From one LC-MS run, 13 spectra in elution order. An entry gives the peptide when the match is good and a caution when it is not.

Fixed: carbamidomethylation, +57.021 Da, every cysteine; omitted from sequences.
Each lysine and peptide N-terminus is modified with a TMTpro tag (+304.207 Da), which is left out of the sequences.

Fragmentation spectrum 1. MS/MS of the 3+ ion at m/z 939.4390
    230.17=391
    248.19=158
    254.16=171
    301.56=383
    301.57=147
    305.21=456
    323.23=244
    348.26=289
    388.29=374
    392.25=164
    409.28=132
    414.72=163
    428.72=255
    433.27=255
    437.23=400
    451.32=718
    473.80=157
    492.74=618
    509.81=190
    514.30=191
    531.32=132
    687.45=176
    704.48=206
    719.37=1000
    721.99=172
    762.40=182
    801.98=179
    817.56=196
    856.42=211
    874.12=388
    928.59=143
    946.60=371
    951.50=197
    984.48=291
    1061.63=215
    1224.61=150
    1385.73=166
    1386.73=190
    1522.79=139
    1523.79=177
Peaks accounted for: y1 (451.32), y3 (704.48), y4 (817.56), y4++ (409.28), y5 (946.60), y5++ (473.80), y6 (1061.63), y6++ (531.32), b1 (433.27), b5 (719.37), b6 (856.42), b6++ (428.72), b7 (984.48), b7++ (492.74), y3-NH3 (687.45), y5-H2O (928.59), internal PR (254.16), whole tag (305.21)
Suggested sequence: QGGGDHQIHS[+79.9663]AS[+79.9663]DDEIPRK with an M+1 precursor
Match confidence: 99%
Molecular formula: C99[13C]14H183N31[15N]4O44P2 | Monoisotopic mass: 2814.2984 Da | Matched intensity: 53%

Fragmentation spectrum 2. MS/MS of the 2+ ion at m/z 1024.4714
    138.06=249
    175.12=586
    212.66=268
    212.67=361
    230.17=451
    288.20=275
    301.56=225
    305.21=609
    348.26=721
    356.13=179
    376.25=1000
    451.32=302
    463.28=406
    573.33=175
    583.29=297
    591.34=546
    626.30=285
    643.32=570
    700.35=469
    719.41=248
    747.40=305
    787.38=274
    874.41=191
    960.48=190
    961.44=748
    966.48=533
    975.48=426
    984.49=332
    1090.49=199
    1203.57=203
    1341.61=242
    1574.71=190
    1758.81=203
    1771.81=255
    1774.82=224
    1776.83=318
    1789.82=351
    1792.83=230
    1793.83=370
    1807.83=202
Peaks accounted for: y1 (175.12), y2 (288.20), b1 (376.25), b2 (463.28), b3 (591.34), b3-H2O (573.33), b5-H3PO4 (747.40), a1 (348.26), whole tag (305.21)
Suggested sequence: ASQS[+79.9663]SLESSSGPPCIR with an M+1 precursor
Match confidence: 20%
Competing matches: ASQSS[+79.9663]LESSSGPPCIR with an M+1 precursor (confidence 20%); ASQSSLES[+79.9663]SSGPPCIR with an M+1 precursor (confidence 5%)
Same sequence; the site is what is uncertain.

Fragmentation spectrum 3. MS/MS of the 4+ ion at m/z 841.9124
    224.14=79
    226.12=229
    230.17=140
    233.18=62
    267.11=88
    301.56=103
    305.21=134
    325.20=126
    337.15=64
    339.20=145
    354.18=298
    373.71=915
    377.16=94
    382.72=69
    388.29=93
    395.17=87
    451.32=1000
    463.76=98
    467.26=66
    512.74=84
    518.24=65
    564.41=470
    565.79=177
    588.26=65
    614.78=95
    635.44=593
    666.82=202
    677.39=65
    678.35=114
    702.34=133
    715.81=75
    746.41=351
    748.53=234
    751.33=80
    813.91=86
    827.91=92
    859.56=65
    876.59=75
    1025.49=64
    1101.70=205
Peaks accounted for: y1 (451.32), y2 (564.41), y3 (635.44), y4 (748.53), y5 (876.59), y7 (1101.70), b3 (677.39), b3++ (339.20), b8++ (614.78), b10++ (715.81), b11++ (751.33), y5-NH3 (859.56), b4-H3PO4 (746.41), b4-H3PO4++ (373.71), b6-H2O++ (512.74), b8-H3PO4++ (565.79), b10-H3PO4++ (666.82), b11-H3PO4++ (702.34), internal QP (226.12), internal HE (267.11), internal QPQ (354.18), internal HEQ-H2O (377.16), internal HEQ (395.17), internal PQQI (467.26), whole tag (305.21)
Suggested sequence: RSES[+79.9663]PTADSDASS[+79.9663]LHEQPQQIAIK with an M+1 precursor
Match confidence: 55%
Competing matches: RSES[+79.9663]PTADSDAS[+79.9663]SLHEQPQQIAIK with an M+1 precursor (confidence 30%)
Same sequence; the site is what is uncertain.
Protein match: Microfibrillar-associated protein 3-like (Mfap3l, Q9D3X9) | Species: Mus musculus

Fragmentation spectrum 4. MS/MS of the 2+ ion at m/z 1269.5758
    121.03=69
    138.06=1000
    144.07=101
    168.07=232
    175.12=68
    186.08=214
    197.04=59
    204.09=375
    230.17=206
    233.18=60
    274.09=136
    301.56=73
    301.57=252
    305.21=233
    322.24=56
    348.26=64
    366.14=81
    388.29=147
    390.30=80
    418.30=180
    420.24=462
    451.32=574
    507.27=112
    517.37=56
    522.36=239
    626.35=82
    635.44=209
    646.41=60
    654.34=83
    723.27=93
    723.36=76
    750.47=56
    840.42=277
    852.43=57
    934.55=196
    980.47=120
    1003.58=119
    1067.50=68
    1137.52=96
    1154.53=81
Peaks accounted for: y1 (451.32), y2 (522.36), y3 (635.44), y4 (750.47), y6 (934.55), b1 (420.24), b2 (507.27), b3 (654.34), y7-H3PO4 (1003.58), b4-H3PO4 (723.36), b6-H3PO4 (980.47), b7-H3PO4 (1067.50), b8-H3PO4 (1154.53), a3 (626.35), whole tag (305.21)
Suggested sequence: DSFS[+79.9663]QESSPSS[+79.9663]PSDLAK with an M+1 precursor
Match confidence: 75%
Competing matches: DSFSQESS[+79.9663]PSS[+79.9663]PSDLAK with an M+1 precursor (confidence 5%); DSFSQES[+79.9663]SPSS[+79.9663]PSDLAK with an M+1 precursor (confidence 5%)
Same sequence; the site is what is uncertain.
Protein match: Protein piccolo (Pclo, Q9QYX7) | Species: Mus musculus

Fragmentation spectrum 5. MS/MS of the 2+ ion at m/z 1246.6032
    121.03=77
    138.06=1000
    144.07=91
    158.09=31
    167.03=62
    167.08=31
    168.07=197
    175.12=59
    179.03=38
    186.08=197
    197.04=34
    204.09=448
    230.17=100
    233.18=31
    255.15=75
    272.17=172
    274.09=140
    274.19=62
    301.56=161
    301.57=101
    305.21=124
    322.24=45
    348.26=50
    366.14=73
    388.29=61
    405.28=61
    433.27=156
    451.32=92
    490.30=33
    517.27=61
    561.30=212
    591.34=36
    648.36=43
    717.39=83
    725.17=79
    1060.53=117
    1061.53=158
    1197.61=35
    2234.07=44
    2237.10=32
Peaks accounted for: y1 (175.12), y2 (272.17), y5 (561.30), y10 (1060.53), b1 (433.27), b2 (490.30), b3 (591.34), b4 (648.36), y1-NH3 (158.09), y2-NH3 (255.15), b5-H3PO4 (717.39), a1 (405.28), whole tag (305.21), y10 M+1 (1061.53)
Suggested sequence: QGTGS[+79.9663]LSESSIPSISDTSTPR with an M+1 precursor
Match confidence: 45%
Competing matches: QGTGSLSES[+79.9663]SIPSISDTSTPR with an M+1 precursor (confidence 15%); QGTGSLSESS[+79.9663]IPSISDTSTPR with an M+1 precursor (confidence 15%); QGTGSLS[+79.9663]ESSIPSISDTSTPR with an M+1 precursor (confidence 10%)
Same sequence; the site is what is uncertain.
Protein match: Voltage-dependent R-type calcium channel subunit alpha-1E (Cacna1e, Q61290) | Species: Mus musculus

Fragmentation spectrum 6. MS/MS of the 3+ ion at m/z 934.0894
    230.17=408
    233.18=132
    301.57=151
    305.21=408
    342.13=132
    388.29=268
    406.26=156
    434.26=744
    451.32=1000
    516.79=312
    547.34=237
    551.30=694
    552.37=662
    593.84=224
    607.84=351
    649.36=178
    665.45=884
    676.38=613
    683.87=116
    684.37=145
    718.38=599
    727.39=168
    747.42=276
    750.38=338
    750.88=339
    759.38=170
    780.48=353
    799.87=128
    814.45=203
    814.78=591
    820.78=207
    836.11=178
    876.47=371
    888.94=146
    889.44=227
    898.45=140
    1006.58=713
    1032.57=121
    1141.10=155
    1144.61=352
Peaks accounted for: y1 (451.32), b1 (434.26), b2 (547.34), b5 (876.47), b6 (1032.57), b6++ (516.79), b7-H3PO4++ (551.30), a1 (406.26), whole tag (305.21)
Suggested sequence: EIDVDRS[+79.9663]GTMNSY[+79.9663]EMRK with an M+1 precursor
Match confidence: 25%
Competing matches: EIDVDRS[+79.9663]GT[+79.9663]MN[+0.9840]SYEMRK (confidence 5%); EIDVDRS[+79.9663]GT[+79.9663]MNSYEMRK with an M+1 precursor (confidence 5%); EIDVDRS[+79.9663]GTMNS[+79.9663]YEMRK with an M+1 precursor (confidence 5%)

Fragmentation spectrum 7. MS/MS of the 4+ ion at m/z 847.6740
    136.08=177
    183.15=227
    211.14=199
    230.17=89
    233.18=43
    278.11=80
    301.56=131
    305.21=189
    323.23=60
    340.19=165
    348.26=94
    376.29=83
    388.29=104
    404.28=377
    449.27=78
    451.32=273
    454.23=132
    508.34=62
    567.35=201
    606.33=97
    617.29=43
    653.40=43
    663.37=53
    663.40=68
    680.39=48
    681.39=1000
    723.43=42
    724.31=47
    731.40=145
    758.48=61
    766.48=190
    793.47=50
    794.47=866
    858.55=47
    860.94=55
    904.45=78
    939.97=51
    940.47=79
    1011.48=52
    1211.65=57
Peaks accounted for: y1 (451.32), y3 (663.40), b1 (404.28), b2 (567.35), b3 (681.39), b4 (794.47), y8-H3PO4 (1211.65), y8-H3PO4++ (606.33), y10-H3PO4++ (731.40), y13-H3PO4++ (860.94), y14-H3PO4++ (904.45), y15-H3PO4++ (939.97), a1 (376.29), a3 (653.40), a4 (766.48), internal IP-CO (183.15), internal IP (211.14), internal YN (278.11), internal PLE (340.19), internal PLEN (454.23), internal PLENY (617.29), Imm-Y (136.08), whole tag (305.21), y15-H3PO4++ M+1 (940.47)
Suggested sequence: VYNIPLENYASGSDHLGS[+79.9663]HERPDK with an M+1 precursor
Match confidence: 90%
Molecular formula: C133[13C]14H227N36[15N]4O49P | Monoisotopic mass: 3385.6589 Da | Matched intensity: 82% | Protein match: Leucine-rich repeat-containing protein 7 (Lrrc7, Q80TE7) | Species: Mus musculus

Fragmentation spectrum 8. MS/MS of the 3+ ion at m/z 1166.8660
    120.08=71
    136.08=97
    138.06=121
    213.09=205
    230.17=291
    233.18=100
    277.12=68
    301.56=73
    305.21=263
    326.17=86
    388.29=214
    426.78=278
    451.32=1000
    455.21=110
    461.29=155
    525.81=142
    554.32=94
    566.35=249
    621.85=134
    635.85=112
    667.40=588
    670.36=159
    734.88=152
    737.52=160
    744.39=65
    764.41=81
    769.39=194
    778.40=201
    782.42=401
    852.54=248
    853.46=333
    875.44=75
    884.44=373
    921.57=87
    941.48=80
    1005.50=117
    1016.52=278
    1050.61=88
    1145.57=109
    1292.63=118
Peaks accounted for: y1 (451.32), y2 (566.35), y3 (667.40), y4 (782.42), y5 (853.46), y6 (1016.52), y7 (1145.57), y8 (1292.63), b1 (737.52), b2 (852.54), b2++ (426.78), y4-H2O (764.41), b3-H3PO4 (921.57), b3-H3PO4++ (461.29), b4-H3PO4 (1050.61), b4-H3PO4++ (525.81), b5-H3PO4++ (554.32), b6-H3PO4++ (635.85), internal PD (213.09), internal EF (277.12), internal PDL (326.17), internal PDLE (455.21), Imm-F (120.08), Imm-Y (136.08), whole tag (305.21)
Suggested sequence: KDS[+79.9663]EGYSES[+79.9663]PDLEFEYADTDK with an M+1 precursor
Match confidence: 80%
Competing matches: KDS[+79.9663]EGYS[+79.9663]ESPDLEFEYADTDK with an M+1 precursor (confidence 15%)
Same sequence; the site is what is uncertain.
Protein match: Striatin-interacting protein 1 (Strip1, Q8C079) | Species: Mus musculus

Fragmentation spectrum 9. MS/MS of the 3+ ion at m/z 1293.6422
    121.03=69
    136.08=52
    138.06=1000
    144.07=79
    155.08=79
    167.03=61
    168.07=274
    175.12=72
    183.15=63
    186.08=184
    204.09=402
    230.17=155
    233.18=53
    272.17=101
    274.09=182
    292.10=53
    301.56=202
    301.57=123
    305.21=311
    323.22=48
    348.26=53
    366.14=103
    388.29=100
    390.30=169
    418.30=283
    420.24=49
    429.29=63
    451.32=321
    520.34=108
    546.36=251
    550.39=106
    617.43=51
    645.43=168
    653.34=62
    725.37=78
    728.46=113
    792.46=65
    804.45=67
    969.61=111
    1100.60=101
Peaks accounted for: y1 (451.32), b1 (418.30), b2 (546.36), b3 (645.43), b4 (792.46), y2-H3PO4 (520.34), b4-CH4SO (728.46), b6-CH4SO (969.61), a1 (390.30), a3 (617.43), whole tag (305.21)
Suggested sequence: LQVM[+15.9949]IQPS[+79.9663]EDIVRPENGPEQPQAGSSAS[+79.9663]K with an M+2 precursor
Match confidence: 25%
Competing matches: LQVM[+15.9949]IQPSEDIVRPENGPEQPQAGS[+79.9663]SAS[+79.9663]K with an M+2 precursor (confidence 15%); LQVM[+15.9949]IQPSEDIVRPENGPEQPQAGSS[+79.9663]AS[+79.9663]K with an M+2 precursor (confidence 10%)
Same sequence; the site is what is uncertain.

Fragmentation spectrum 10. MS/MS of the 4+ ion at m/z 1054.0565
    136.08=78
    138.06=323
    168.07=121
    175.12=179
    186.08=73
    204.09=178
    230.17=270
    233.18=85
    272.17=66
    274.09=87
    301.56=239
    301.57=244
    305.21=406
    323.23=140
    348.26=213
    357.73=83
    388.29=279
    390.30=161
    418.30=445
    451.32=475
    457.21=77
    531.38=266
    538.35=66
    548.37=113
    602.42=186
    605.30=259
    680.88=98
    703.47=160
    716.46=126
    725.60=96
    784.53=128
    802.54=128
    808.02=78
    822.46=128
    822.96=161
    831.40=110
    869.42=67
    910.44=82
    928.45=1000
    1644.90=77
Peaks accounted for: y1 (175.12), y7 (605.30), y9 (831.40), y10 (928.45), y11++ (680.88), y14++ (822.46), b1 (418.30), b2 (531.38), b3 (602.42), b4 (703.47), b5 (802.54), y10-H2O (910.44), b5-H2O (784.53), a1 (390.30), internal SPVK (716.46), whole tag (305.21), y14++ M+1 (822.96)
Suggested sequence: LLATVLS[+79.9663]QKSVSESS[+79.9663]PGDSPVKPPEGSSGAAR with an M+2 precursor
Match confidence: 20%
Competing matches: LLATVLSQKSVSES[+79.9663]S[+79.9663]PGDSPVKPPEGSSGAAR with an M+2 precursor (confidence 10%); LLATVLSQKS[+79.9663]VSESS[+79.9663]PGDSPVKPPEGSSGAAR with an M+2 precursor (confidence 10%); LLATVLSQKSVS[+79.9663]ESS[+79.9663]PGDSPVKPPEGSSGAAR with an M+2 precursor (confidence 10%)
Same sequence; the site is what is uncertain.

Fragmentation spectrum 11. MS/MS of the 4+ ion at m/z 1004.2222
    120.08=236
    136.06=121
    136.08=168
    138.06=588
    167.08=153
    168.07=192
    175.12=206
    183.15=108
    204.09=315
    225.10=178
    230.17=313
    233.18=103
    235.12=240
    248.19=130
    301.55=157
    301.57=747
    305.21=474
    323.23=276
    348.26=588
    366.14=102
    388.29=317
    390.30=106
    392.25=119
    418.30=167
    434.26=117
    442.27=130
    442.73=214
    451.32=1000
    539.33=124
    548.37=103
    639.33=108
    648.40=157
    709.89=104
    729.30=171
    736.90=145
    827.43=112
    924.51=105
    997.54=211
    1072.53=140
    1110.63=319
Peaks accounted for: y1 (451.32), b1 (442.27), b5 (827.43), b6++ (442.73), b7 (997.54), b8 (1110.63), b11++ (736.90), b14++ (924.51), y3-H3PO4 (648.40), internal PHQYI (639.33), Imm-F (120.08), Imm-Y (136.08), whole tag (305.21)
Suggested sequence: HNGVDGLIPHQYIVVQDM[+15.9949]DDAFS[+79.9663]DSLS[+79.9663]QK with an M+1 precursor
Match confidence: 50%
Competing matches: HNGVDGLIPHQYIVVQDM[+15.9949]DDAFSDS[+79.9663]LS[+79.9663]QK with an M+1 precursor (confidence 35%)
Same sequence; the site is what is uncertain.
Protein match: SLIT-ROBO Rho GTPase-activating protein 3 (Srgap3, Q812A2) | Species: Mus musculus

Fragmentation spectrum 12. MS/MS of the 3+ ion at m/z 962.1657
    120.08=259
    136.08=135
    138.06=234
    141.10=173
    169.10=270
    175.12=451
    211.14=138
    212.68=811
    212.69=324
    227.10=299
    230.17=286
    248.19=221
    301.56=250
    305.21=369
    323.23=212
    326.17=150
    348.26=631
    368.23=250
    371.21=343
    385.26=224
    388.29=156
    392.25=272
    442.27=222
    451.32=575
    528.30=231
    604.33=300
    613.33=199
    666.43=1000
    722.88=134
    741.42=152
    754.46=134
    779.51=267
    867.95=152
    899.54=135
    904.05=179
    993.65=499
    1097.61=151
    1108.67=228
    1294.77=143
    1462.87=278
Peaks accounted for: y1 (175.12), y3 (385.26), y6 (666.43), y7 (779.51), y9 (993.65), y10 (1108.67), y12 (1294.77), y14 (1462.87), b6 (899.54), y3-NH3 (368.23), b5-NH3 (754.46), b8-H3PO4++ (528.30), a1 (348.26), whole tag (305.21)
Suggested sequence: ARPAAQSS[+79.9663]TS[+79.9663]PASVDTLLPALPLR with an M+1 precursor
Match confidence: 50%
Competing matches: ARPAAQS[+79.9663]STS[+79.9663]PASVDTLLPALPLR with an M+1 precursor (confidence 25%); ARPAAQSS[+79.9663]T[+79.9663]SPASVDTLLPALPLR with an M+1 precursor (confidence 5%)
Same sequence; the site is what is uncertain.

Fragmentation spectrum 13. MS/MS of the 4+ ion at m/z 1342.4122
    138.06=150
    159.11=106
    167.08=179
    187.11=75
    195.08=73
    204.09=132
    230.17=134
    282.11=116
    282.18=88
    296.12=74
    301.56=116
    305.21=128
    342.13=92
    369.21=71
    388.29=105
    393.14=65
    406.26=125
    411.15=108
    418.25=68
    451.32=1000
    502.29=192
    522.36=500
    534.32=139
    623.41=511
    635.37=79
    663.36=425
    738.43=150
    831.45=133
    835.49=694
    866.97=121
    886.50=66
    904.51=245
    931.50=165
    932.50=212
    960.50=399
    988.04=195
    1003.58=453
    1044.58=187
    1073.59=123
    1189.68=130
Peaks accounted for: y1 (451.32), y2 (522.36), y3 (623.41), y4 (738.43), y5 (835.49), y5++ (418.25), b1 (406.26), b2 (534.32), b3 (663.36), b5 (831.45), b6 (960.50), b10++ (866.97), b11++ (931.50), b12++ (988.04), b13++ (1044.58), y6-H3PO4 (904.51), y7-H3PO4 (1003.58), y7-H3PO4++ (502.29), y9-H3PO4 (1189.68), a3 (635.37), a6 (932.50), internal SV-CO (159.11), internal SV (187.11), internal PED (342.13), whole tag (305.21)
Suggested sequence: TQEPAEPQKDELLGFTDQSFS[+79.9663]PEDAESLSVLSVVS[+79.9663]PDTAK with an M+2 precursor
Match confidence: 50%
Competing matches: TQEPAEPQKDELLGFTDQS[+79.9663]FSPEDAESLSVLSVVS[+79.9663]PDTAK with an M+2 precursor (confidence 10%); TQEPAEPQKDELLGFTDQSFSPEDAESLS[+79.9663]VLSVVS[+79.9663]PDTAK with an M+2 precursor (confidence 10%); TQEPAEPQKDELLGFTDQSFSPEDAES[+79.9663]LSVLSVVS[+79.9663]PDTAK with an M+2 precursor (confidence 10%)
Same sequence; the site is what is uncertain.

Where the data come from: The sample is from Mus musculus. Sample details: material: brain. Enzyme: trypsin. The instrument was Q Exactive HF, and the fragmentation method was HCD.